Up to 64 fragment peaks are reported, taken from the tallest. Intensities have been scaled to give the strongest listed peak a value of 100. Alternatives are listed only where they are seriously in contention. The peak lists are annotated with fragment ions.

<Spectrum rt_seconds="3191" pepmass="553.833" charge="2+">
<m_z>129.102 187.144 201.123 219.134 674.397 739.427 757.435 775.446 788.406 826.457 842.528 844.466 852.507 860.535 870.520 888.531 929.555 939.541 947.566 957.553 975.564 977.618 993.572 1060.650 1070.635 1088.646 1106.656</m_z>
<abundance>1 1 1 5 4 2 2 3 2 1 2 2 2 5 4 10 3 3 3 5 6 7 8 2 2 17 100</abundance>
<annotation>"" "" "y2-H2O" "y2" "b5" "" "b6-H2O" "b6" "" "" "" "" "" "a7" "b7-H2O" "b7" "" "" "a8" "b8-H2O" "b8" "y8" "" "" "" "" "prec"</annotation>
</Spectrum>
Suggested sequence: EFRLKTLSL - leaning, 80% / RTGVFITLSI - doubtful, 20%
The fragments do not clearly separate these candidates.
Observed mass: 1105.651 Da

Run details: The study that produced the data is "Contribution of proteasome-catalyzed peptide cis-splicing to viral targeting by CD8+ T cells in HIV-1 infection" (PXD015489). The sample was sourced from Homo sapiens. Recorded for this sample: strain: C8166; material: T cell line cells; treatment: uninfected; extract: HLA class I-bound peptides (W6/32 immunoprecipitation). The peptides were analyzed without enzymatic digestion. Acquisition was done on Orbitrap Fusion Lumos.